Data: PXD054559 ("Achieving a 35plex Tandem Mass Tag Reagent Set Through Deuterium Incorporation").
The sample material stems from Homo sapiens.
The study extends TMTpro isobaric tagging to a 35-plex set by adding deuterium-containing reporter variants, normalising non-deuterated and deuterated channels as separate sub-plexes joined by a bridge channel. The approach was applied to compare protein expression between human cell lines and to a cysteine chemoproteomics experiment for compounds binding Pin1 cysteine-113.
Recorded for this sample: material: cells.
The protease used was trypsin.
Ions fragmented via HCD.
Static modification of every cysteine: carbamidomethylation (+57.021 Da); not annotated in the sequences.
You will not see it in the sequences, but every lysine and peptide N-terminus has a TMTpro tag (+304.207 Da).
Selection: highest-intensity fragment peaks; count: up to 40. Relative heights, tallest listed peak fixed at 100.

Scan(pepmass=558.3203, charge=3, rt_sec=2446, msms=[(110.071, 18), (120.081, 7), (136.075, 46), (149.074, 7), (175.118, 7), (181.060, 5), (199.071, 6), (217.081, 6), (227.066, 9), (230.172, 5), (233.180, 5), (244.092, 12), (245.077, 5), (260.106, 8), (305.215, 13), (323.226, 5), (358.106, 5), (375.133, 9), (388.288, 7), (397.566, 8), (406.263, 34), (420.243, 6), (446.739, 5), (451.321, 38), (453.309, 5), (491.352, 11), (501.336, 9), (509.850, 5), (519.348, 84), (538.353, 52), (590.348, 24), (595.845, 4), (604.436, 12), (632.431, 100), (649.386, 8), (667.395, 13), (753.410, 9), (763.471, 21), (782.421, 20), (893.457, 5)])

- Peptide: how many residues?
  The peptide is 9 residues long.

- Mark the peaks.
  451.321: y1, 538.353: y2, 667.395: y3, 782.421: y4, 406.263: b1, 519.348: b2, 632.431: b3, 763.471: b4, 649.386: y3-H2O, 893.457: y5-NH3, 446.739: y5-H2O^2+, 501.336: b2-H2O, 491.352: a2, 604.436: a3, 199.071: internal ES-H2O, 217.081: internal ES, 227.066: internal DE-H2O, 244.092: internal QD, 245.077: internal DE, 260.106: internal MQ, 375.133: internal MQD, 305.215: whole tag

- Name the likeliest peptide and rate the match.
  TIIMQDESK - secure, 99%

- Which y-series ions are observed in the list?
  y1, y2, y3 and y4.

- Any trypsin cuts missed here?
  Zero.

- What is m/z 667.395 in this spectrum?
  For m/z 667.395, the assignment is y3: the last 3 residues (ESK), charge 1+.

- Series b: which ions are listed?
  b1, b2, b3 and b4.